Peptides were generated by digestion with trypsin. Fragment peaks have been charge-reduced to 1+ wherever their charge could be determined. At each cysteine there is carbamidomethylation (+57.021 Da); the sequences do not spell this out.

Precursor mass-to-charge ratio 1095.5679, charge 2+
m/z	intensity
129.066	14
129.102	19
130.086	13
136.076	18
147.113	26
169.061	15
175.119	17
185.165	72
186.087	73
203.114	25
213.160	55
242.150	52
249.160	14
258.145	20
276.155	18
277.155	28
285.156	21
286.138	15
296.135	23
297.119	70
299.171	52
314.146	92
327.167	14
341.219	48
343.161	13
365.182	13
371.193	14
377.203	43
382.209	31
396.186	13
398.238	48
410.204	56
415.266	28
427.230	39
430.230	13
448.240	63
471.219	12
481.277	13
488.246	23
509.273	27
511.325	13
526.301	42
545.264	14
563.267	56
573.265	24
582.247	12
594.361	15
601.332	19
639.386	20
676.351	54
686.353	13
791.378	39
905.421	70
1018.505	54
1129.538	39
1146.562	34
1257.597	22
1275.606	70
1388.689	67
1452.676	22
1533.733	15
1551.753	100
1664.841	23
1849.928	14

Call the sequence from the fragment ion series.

The neutral mass of the precursor (m/z 1095.5679, 2+) is 2189.121 Da.

y-ion series, C-terminus onward, starting at 19.018 (water plus a proton):
y1 147.113: +128.095 = K
y2 276.155: +129.042 = E
y3 377.203: +101.048 = T
y4 448.240: +71.037 = A
y5 563.267: +115.027 = D
y6 676.351: +113.084 = L/I
y7 791.378: +115.027 = D
y8 905.421: +114.043 = N
y9 1018.505: +113.084 = L/I
y10 1146.562: +128.057 = Q
y11 1275.606: +129.044 = E
y12 1388.689: +113.083 = L/I
y13 1551.753: +163.064 = Y
y14 1664.841: +113.088 = L/I
y16 1849.928: +185.087 = a gap, perhaps A + N, or G + Q
From the end of the y ladder to the whole peptide (MH+): 340.20 = a gap of unknown composition

b series, N-terminal end first, starting from the mass of a proton (1.007):
b2 213.160: +212.153 = a gap, perhaps L/I + V
b3 341.219: +128.059 = Q
b4 398.238: +57.019 = G
b5 526.301: +128.063 = Q
b6 639.386: +113.085 = L/I

What the steps support is (212.153 Da)QGQLYLEQLNDLDATEK; they leave the rest open. Mass does not tell L from I, so L stands for either.

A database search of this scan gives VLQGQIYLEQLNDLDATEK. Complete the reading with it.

- VL: calculated 212.152, observed 212.153
Calculated mass 2189.122 Da; observed 2189.121 Da.

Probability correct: 99%
Peak annotations: y1-H2O = 129.102, y1-NH3 = 130.086, immonium Y = 136.076, y1 = 147.113, a2 = 185.165, int QG = 186.087, b2 = 213.160, int LQ = 242.150, int IY-CO = 249.160, y2-H2O = 258.145, y2 = 276.155, int IY = 277.155, int LQG = 299.171, int QGQ = 314.146, b3 = 341.219, int LND = 343.161, int LEQ = 371.193, y3 = 377.203, b4 = 398.238, int LQGQ = 427.230, y4-H2O = 430.230, y4 = 448.240, int QLND = 471.219, b5-NH3 = 509.273, b5 = 526.301, y5 = 563.267, b6 = 639.386, y6 = 676.351, y7 = 791.378, y8 = 905.421, y9 = 1018.505, y10-NH3 = 1129.538, y10 = 1146.562, y11-H2O = 1257.597, y11 = 1275.606, y12 = 1388.689, y13-H2O = 1533.733, y13 = 1551.753, y14 = 1664.841, y16 = 1849.928